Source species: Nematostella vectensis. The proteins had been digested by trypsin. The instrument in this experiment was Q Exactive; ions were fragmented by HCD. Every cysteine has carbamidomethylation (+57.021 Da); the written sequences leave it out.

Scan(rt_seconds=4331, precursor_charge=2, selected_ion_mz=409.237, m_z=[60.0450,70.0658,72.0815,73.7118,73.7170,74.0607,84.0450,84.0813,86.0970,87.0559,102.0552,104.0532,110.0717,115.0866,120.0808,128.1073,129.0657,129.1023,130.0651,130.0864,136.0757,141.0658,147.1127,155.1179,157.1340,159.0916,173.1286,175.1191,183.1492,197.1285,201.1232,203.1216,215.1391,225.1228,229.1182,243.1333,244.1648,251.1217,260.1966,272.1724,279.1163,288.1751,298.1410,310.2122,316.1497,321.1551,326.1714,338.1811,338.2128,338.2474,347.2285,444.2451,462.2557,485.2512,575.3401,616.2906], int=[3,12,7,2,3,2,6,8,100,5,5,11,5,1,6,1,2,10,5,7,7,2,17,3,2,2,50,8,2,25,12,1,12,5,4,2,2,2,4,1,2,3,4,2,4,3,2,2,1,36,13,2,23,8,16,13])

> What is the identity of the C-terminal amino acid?
That is lysine (K).

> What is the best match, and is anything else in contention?
1. ELLDSLK - firm, 98%

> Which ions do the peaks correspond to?
60.0450: S immonium
84.0450: E-H2O immonium
84.0813: K-NH3 immonium
86.0970: L/I immonium
102.0552: a1+
129.1023: y1-H2O+
130.0864: y1-NH3+
147.1127: y1+
173.1286: internal-SL-CO
201.1232: internal-SL
215.1391: a2+
225.1228: b2-H2O+
229.1182: internal-LD
243.1333: b2+
260.1966: y2+
288.1751: y5++
298.1410: internal-LDS-H2O
316.1497: internal-LDS
347.2285: y3+
444.2451: y4-H2O+
462.2557: y4+
575.3401: y5+

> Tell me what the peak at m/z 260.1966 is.
m/z 260.1966, ion y2+, the last 2 residues (LK), charge 1+.

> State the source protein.
Prefoldin subunit 4 (NEMVEDRAFT_v1g174565, A7SUS0), residues 112 to 118.

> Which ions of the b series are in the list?
b2.

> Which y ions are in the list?
y1, y2, y3, y4 and y5.